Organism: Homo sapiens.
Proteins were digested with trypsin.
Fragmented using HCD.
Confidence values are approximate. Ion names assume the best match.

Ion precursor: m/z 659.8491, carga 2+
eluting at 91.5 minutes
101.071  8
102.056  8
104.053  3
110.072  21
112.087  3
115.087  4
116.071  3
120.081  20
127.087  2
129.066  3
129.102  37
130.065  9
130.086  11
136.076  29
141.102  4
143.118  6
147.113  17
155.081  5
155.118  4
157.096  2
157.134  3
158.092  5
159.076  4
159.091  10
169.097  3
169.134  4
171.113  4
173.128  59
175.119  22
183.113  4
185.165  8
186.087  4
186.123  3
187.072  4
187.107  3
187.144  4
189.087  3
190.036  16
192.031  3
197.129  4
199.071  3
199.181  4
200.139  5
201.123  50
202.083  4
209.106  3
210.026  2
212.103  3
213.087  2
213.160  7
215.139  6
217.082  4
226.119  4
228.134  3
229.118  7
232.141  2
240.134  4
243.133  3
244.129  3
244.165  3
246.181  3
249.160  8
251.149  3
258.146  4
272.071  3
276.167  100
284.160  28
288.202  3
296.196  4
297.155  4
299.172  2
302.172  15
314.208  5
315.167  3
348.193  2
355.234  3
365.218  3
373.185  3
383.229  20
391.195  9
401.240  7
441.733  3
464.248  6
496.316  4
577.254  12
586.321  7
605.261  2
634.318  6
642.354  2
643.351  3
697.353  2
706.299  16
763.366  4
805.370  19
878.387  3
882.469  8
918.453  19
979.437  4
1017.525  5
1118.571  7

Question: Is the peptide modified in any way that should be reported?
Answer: Yes. Modification entry: deamidation on N10.

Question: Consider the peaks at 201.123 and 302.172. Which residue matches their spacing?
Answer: The gap amounts to 101.049; the matching residue is threonine (T) at residue mass 101.048.

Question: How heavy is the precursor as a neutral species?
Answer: Neutral mass = 2 × (m/z − 1.00728) = 1317.684 Da.

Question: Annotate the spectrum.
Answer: 175.119 -> y1, 276.167 -> y2, 391.195 -> y3, 577.254 -> y5, 706.299 -> y6, 805.370 -> y7, 918.453 -> y8, 1017.525 -> y9, 1118.571 -> y10, 201.123 -> b2, 302.172 -> b3, 401.240 -> b4, 158.092 -> y1-17, 373.185 -> y3-18, 183.113 -> b2-18, 284.160 -> b3-18, 383.229 -> b4-18, 496.316 -> b5-18, 173.128 -> a2, 159.076 -> int EG-28, 185.165 -> int VL-28, 187.072 -> int EG, 187.144 -> int IT-28, 189.087 -> int N[+0.9840]T-28, 197.129 -> int IT-18, 199.071 -> int N[+0.9840]T-18, 213.160 -> int VL, 215.139 -> int IT, 217.082 -> int N[+0.9840]T, 229.118 -> int VE, 296.196 -> int ITV-18, 314.208 -> int ITV, 102.056 -> imm E, 112.087 -> imm R-17

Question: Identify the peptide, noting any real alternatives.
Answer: SITVLVEGEN[+0.9840]TR
Conf.: 99%
Next best: n/a

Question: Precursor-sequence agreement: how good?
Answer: Error +4.6 ppm vs. calculated m/z 659.8461.

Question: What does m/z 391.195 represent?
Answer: m/z 391.195 represents y3, namely the last 3 residues (NTR), charge 1+.